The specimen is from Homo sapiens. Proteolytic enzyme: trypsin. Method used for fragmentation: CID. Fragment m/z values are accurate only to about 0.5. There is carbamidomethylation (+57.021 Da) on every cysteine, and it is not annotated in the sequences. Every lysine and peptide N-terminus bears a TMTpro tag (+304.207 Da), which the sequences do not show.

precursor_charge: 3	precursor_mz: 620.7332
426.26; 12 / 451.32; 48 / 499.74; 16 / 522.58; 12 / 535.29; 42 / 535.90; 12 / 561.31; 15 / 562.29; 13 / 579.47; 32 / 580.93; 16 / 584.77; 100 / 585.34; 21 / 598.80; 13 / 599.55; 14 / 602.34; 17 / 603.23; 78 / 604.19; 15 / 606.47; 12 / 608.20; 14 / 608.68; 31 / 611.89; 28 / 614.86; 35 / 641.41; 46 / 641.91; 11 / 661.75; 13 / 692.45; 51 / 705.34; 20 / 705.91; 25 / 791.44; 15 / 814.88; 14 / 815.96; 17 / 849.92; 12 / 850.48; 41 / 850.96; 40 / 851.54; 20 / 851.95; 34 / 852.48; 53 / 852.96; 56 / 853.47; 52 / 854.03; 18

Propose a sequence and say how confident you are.
KNFAVLQK [99%]

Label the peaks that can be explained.
y1 +K at 451.32; y2 +Q at 579.47; y3 +L at 692.45; y4 +V at 791.44; b2^2 +KN at 426.26; b4^2 +FA at 535.29; b5^2 +V at 584.77; b6^2 +L at 641.41; b7^2 +Q at 705.91; precursor-H2O^3 at 614.86

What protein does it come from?
Clustered mitochondria protein homolog (CLUH, O75153), residues 295 to 302.

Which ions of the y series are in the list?
y1, y2, y3 and y4.